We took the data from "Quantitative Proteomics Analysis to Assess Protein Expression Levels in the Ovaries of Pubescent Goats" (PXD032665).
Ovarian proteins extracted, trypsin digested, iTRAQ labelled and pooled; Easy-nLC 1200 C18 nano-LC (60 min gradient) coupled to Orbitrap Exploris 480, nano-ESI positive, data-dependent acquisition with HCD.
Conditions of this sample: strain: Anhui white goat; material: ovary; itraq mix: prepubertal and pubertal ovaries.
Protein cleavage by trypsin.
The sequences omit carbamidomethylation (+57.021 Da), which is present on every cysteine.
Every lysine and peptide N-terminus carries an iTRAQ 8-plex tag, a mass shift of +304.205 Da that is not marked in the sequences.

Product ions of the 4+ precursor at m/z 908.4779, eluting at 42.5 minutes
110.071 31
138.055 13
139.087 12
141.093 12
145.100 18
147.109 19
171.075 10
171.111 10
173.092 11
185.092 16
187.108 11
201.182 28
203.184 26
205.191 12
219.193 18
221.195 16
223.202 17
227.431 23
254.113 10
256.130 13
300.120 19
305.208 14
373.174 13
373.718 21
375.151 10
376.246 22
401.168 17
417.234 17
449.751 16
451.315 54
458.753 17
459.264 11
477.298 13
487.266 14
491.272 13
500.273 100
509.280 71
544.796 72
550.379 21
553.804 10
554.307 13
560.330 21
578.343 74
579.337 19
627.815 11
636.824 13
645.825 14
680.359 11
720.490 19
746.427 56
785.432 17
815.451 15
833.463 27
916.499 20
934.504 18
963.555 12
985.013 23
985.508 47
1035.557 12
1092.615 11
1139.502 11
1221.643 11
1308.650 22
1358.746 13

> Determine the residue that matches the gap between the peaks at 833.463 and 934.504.
Gap 101.041: threonine (T), residue mass 101.048.

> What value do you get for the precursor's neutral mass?
The neutral mass is 3629.882 Da, from (m/z − 1.00728) × 4.

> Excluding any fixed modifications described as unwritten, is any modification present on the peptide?
No modifications to list.

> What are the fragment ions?
| m/z | ion |
|---|---|
| 451.315 | y1 |
| 550.379 | y2 |
| 720.490 | y4 |
| 963.555 | y6 |
| 1092.615 | y7 |
| 1221.643 | y8 |
| 1358.746 | y9 |
| 491.272 | y10(3+) |
| 985.013 | y15(2+) |
| 376.246 | b1 |
| 477.298 | b2 |
| 578.343 | b3 |
| 746.427 | b5 |
| 833.463 | b6 |
| 934.504 | b7 |
| 1035.557 | b8 |
| 1308.650 | b11 |
| 560.330 | b3-H2O |
| 815.451 | b6-H2O |
| 916.499 | b7-H2O |
| 256.130 | internal PAS |
| 300.120 | internal PSD |
| 375.151 | internal TASD |
| 110.071 | H immonium |
| 985.508 | y15(2+) isotope |

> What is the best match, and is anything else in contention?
{"ATTPASTTASDVAAIPSDTPLHEENEGIVK": "firm, 99%"}

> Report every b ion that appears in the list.
b1, b2, b3, b5, b6, b7, b8 and b11.